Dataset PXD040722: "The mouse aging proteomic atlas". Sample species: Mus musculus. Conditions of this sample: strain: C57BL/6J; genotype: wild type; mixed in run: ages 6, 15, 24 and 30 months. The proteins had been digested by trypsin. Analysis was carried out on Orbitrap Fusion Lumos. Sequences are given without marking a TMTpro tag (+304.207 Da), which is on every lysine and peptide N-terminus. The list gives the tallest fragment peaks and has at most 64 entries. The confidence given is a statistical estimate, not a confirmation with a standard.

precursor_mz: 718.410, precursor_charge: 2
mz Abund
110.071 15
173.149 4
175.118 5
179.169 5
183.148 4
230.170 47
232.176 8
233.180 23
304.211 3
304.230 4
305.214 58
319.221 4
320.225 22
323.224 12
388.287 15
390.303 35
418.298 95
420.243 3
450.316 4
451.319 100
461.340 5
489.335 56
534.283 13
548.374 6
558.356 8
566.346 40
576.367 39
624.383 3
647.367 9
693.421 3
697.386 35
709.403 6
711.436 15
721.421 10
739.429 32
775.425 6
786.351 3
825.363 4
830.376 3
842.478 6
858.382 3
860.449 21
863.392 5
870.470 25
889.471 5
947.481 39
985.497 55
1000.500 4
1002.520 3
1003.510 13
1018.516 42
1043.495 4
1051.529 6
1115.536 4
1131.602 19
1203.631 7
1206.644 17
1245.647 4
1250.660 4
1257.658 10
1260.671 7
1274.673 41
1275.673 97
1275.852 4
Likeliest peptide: LASYMDK, very high, 99%
Elemental formula: C52[13C]14H108N10[15N]4O18S
Theoretical neutral mass: 1434.8038 Da
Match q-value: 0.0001
Protein match: Keratin, type I cytoskeletal 10 (Krt10, P02535)
Protein positions: 155-161
Stretches of unproven order: none
Labelled peaks:
  305.214 whole tag
  390.303 a1
  418.298 b1
  451.319 y1
  461.340 a2
  489.335 b2
  548.374 a3
  558.356 b3-18
  566.346 y2
  576.367 b3
  697.386 y3
  709.403 prec-18^2
  711.436 a4
  721.421 b4-18
  739.429 b4
  842.478 a5
  860.449 y4
  870.470 b5
  947.481 y5
  985.497 b6
  1000.500 y6-18
  1018.516 y6